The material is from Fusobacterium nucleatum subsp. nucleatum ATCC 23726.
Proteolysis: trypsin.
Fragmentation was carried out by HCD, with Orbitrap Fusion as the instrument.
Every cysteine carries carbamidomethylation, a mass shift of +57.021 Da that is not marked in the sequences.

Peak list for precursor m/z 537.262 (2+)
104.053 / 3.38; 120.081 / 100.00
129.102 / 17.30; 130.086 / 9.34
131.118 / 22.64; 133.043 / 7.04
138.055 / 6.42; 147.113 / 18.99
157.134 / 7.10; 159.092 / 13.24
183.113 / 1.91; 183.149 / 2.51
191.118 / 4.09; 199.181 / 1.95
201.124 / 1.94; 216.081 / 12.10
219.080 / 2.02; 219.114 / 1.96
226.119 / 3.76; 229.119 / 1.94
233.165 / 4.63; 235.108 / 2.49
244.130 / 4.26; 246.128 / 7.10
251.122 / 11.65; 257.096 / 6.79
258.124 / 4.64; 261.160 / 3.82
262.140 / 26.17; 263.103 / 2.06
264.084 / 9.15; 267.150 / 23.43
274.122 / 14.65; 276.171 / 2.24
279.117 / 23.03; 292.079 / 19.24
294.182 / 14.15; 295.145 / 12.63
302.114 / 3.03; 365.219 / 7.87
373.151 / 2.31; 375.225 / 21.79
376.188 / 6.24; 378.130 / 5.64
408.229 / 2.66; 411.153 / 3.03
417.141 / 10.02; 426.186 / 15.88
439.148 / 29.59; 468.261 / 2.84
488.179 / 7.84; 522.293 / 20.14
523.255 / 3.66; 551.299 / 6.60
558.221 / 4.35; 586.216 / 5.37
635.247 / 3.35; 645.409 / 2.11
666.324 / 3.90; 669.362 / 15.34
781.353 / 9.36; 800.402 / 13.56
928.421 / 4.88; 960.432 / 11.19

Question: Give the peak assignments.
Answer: {"104.053": "imm(M)", "120.081": "imm(F)", "129.102": "y(1)-H2O", "130.086": "y(1)-NH3", "133.043": "imm(C(cam))", "147.113": "y(1)", "201.124": "internal-LD-CO", "229.119": "internal-LD", "233.165": "internal-FL-CO", "244.130": "y(2)-H2O", "246.128": "a(2)", "251.122": "internal-MF-CO", "261.160": "internal-FL", "262.140": "y(2)", "264.084": "internal-CM-CO", "274.122": "b(2)", "279.117": "internal-MF", "292.079": "internal-CM", "375.225": "y(3)", "376.188": "internal-FLD", "408.229": "internal-FFL", "426.186": "internal-MFF", "439.148": "internal-CMF", "522.293": "y(4)", "523.255": "internal-FFLD", "586.216": "internal-CMFF", "669.362": "y(5)", "800.402": "y(6)", "960.432": "y(7)"}

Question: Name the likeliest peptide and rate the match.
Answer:
* ICMFFLDK 99%
Likely interfering peptide: FFDDWAFK (2+), giving y(2) 294.182, b(2) 295.145, y(3) 365.219, y(4) 551.299, y(5) 666.324, y(6) 781.353, y(7) 928.421